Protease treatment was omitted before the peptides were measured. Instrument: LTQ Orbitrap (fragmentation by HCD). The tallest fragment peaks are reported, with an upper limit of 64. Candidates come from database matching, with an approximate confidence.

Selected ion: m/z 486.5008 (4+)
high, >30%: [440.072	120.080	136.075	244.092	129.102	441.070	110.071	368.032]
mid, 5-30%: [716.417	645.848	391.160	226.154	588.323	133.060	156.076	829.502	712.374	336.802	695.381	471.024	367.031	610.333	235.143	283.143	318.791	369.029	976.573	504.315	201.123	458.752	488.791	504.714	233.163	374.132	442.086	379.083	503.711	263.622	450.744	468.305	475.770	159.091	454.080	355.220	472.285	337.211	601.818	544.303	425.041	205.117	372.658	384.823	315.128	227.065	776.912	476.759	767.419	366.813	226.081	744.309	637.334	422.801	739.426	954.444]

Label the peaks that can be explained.
y1+ +H (156.08), y4+ +YRL (588.32), y5+ +K (716.42), y6+ +L (829.50), y7+ +F (976.57), y7++ (488.79), y9++ +NE (610.33), y10++ +A (645.85), y11++ +V (695.38), y12++ +Y (776.91), b2+ +DQ (244.09), b3+ +F (391.16), y8-H2O++ (544.30), y9-NH3++ (601.82), y10-NH3++ (637.33), b2-H2O+ (226.08), b2-NH3+ (227.07), b3-NH3+ (374.13), int ANE (315.13), H immonium (110.07), F immonium (120.08), Y immonium (136.08)

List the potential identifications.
{"DQFYVANEFLKYRLH": "almost certain"}